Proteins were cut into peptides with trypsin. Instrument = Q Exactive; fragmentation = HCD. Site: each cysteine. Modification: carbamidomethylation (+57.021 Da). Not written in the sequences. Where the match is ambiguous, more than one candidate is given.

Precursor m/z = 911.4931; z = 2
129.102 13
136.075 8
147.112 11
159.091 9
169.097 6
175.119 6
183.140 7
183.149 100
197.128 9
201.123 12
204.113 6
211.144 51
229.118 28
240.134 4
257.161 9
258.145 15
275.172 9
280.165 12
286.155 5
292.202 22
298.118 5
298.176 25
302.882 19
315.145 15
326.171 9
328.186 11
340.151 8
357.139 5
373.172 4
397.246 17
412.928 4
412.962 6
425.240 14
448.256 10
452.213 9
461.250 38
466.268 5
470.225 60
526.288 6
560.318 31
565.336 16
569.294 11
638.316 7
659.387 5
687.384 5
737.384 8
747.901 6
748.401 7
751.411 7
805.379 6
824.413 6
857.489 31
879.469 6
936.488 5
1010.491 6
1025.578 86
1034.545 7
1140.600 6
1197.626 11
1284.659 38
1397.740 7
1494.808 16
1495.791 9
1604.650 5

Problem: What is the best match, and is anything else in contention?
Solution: LDVPISGDPAPTVVWQK (secure)

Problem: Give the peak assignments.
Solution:
- y_1, 147.112
- y_2, 275.172
- y_3, 461.250
- y_4, 560.318
- y_5, 659.387
- y_7, 857.489
- y_9, 1025.578
- y_10, 1140.600
- y_11, 1197.626
- y_12, 1284.659
- y_13, 1397.740
- y_14++, 747.901
- b_2, 229.118
- b_3, 328.186
- b_4, 425.240
- y_1-H2O, 129.102
- y_2-H2O, 257.161
- y_2-NH3, 258.145
- a_2, 201.123
- a_4, 397.246
- PA internal, 169.097
- PI-CO internal, 183.149
- VP internal, 197.128
- PI internal, 211.144
- PIS-H2O internal, 280.165
- VW internal, 286.155
- PIS internal, 298.176
- WQ internal, 315.145
- SGDP internal, 357.139
- ISGD internal, 373.172
- PAPTV internal, 466.268
- PISGD internal, 470.225
- PAPTVV internal, 565.336
- imm(W), 159.091
- y_14++ isotope, 748.401

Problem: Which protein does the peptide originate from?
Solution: Myosin-binding protein C, cardiac-type (Mybpc3, O70468), residues 665 to 681.

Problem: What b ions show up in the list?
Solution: b2, b3 and b4.